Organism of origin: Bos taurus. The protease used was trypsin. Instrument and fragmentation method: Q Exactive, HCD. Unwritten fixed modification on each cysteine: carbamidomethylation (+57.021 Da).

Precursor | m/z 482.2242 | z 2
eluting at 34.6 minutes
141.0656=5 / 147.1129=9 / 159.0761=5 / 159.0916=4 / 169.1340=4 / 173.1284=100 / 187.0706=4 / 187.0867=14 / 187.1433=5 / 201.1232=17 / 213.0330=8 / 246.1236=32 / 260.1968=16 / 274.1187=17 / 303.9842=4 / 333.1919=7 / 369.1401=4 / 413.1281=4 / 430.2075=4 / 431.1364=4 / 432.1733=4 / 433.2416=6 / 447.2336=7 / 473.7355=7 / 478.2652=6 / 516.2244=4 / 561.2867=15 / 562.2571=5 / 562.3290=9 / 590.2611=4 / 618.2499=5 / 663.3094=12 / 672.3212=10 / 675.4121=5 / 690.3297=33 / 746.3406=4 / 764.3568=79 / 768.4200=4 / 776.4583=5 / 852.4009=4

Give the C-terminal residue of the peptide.
The residue is lysine (K).

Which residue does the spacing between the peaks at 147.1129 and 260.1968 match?
The residue mass of leucine or isoleucine (L/I) is 113.0841, which matches the gap of 113.0839.

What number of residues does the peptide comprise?
A total of 8 residues.

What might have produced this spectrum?
- SWEGEDIK, firm

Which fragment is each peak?
147.1129 [y1] | 159.0916 [imm(W)] | 246.1236 [a2] | 260.1968 [y2] | 274.1187 [b2] | 561.2867 [y5] | 672.3212 [y6-H2O] | 690.3297 [y6]

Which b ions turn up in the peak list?
b2.

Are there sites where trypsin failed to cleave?
None were missed.

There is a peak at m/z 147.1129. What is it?
That's y1 at m/z 147.1129, in other words the last residue (K), charge 1+.

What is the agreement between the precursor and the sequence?
Expected m/z 482.2245; deviation -0.7 ppm.